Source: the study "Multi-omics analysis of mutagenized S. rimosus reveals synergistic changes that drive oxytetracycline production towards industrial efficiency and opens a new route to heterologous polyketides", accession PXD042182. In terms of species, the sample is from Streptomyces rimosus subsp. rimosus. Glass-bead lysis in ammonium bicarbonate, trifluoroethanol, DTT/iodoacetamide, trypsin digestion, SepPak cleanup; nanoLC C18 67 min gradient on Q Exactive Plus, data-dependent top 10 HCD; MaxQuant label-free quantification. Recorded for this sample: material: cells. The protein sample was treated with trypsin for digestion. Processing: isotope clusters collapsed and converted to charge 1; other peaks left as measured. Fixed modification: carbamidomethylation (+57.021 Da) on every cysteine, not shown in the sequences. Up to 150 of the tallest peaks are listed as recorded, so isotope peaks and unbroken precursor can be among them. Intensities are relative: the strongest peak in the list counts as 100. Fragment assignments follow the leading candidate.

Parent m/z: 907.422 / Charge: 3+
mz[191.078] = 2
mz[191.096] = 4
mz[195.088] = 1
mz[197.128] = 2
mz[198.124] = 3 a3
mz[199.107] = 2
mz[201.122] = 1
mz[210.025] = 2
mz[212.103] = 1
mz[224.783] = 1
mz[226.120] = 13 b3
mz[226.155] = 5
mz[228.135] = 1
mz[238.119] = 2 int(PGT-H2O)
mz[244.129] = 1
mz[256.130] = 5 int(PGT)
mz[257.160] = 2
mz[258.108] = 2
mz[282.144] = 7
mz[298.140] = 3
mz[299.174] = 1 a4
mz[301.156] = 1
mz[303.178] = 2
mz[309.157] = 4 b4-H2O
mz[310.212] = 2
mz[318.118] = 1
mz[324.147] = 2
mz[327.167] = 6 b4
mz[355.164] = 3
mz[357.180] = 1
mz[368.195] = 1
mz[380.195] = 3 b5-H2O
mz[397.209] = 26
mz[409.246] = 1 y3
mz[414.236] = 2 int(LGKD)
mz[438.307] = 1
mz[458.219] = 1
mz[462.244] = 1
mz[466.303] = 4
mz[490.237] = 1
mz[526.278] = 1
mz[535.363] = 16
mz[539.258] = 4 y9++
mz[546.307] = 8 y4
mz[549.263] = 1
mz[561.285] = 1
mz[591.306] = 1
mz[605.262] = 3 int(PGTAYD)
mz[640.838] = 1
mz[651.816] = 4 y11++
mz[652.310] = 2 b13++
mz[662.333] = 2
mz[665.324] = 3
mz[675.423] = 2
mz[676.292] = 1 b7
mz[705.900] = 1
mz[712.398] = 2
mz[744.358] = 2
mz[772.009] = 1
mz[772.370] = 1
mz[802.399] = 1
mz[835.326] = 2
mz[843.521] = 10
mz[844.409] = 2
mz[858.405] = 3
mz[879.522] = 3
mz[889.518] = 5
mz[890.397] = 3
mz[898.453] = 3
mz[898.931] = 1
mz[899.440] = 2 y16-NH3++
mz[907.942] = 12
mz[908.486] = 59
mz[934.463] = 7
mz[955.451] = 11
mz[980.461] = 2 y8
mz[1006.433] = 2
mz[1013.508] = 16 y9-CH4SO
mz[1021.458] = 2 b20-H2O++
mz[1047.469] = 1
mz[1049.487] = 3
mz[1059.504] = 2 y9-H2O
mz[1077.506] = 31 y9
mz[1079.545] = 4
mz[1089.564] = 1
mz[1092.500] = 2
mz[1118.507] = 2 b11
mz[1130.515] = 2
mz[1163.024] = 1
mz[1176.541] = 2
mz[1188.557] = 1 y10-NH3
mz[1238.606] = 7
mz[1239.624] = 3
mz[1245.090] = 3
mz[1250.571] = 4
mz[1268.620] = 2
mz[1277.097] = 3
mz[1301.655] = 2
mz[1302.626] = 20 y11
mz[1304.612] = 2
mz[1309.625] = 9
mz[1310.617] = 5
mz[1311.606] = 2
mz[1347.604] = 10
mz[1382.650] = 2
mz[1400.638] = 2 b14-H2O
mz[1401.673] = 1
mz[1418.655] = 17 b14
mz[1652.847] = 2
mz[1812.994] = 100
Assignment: APGTAYDDDVLGKDPQPATM(+15.99)DHYVK
Match probability: 0.90
Formula: C118H178N30O42S
Calculated mass: 2719.2436 Da
From protein: Neutral metalloproteinase (prtS, A0ABY3Z6J2)
Position in protein: 231-255